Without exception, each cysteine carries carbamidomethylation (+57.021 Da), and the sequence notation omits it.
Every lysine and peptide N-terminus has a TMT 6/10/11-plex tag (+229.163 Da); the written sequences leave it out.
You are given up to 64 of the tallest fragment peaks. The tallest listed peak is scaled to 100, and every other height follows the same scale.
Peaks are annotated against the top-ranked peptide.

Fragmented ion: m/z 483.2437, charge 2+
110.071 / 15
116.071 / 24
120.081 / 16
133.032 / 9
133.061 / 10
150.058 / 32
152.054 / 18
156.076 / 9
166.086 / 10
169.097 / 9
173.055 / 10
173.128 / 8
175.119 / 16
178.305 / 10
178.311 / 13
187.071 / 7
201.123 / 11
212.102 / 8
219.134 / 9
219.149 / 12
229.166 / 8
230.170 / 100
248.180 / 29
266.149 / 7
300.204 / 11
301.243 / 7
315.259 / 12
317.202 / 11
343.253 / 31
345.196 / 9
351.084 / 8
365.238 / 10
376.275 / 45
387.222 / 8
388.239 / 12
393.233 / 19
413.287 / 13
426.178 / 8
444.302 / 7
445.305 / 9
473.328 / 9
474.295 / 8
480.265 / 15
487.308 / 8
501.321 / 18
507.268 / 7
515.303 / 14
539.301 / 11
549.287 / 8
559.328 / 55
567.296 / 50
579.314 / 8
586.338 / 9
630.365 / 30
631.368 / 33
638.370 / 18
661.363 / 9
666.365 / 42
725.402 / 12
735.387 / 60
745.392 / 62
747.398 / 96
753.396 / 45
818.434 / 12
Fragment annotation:
150.058,y1
343.253,b1
444.302,b2
559.328,b3
630.365,b4
745.392,b5
315.259,a1
230.170,cleaved tag
Call: LTDADAM (confident)
Mods: only the fixed ones; Error: -1.0 ppm; Matched intensity: 26%; Backbone bonds with an ion: 6 of 6; Order not shown by the fragments: none

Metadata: Species of origin: Mus musculus. The sample: material: jejunal tissue. Digestion of the proteins employed trypsin. The fragmentation method was HCD, and the measurements were made on Orbitrap Fusion Lumos.